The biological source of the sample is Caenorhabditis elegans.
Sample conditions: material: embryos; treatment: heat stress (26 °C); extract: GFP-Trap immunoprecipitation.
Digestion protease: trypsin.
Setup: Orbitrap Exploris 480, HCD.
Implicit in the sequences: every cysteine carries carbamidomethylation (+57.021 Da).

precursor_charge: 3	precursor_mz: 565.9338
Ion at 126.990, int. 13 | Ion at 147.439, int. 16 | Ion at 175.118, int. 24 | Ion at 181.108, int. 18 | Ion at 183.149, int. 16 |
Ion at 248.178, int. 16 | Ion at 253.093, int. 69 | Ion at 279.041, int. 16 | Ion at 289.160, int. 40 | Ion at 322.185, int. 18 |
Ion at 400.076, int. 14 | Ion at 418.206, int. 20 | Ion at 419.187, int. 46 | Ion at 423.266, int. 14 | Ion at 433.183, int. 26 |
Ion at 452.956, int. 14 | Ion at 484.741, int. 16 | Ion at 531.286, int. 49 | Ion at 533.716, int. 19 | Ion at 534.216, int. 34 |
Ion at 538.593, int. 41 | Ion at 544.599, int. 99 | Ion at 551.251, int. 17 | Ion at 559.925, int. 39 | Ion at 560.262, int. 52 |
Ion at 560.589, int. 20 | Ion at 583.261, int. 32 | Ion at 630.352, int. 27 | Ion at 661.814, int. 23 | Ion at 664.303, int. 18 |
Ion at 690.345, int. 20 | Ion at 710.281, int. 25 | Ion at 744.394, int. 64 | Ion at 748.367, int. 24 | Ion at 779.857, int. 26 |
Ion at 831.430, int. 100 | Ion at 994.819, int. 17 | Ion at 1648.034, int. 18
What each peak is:
175.118: y1
253.093: b2
289.160: y2
418.206: y3
433.183: b7(2+)
484.741: y8(2+)
531.286: y4
533.716: b9(2+)
544.599: p-CH4SO(3+)
559.925: p-H2O(3+)
560.262: p-NH3(3+)
583.261: b10(2+)
630.352: y5
664.303: b6-CH4SO
710.281: b6-H2O
744.394: y6
779.857: y13(2+)
831.430: y7
Leading candidate: HDLM[Oxidation]QSHSNVIENR
Certainty: 0.99
Mods: oxidation on M4; Calculated mass: 1694.7795 Da; Precursor mass error: +0.1 ppm; Share of listed intensity explained: 64%; Backbone bonds with an ion: 10 of 13; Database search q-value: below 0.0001; Species: Caenorhabditis elegans; Precursor neutral mass: 1694.780 Da; Stretches of unproven order: L3-S6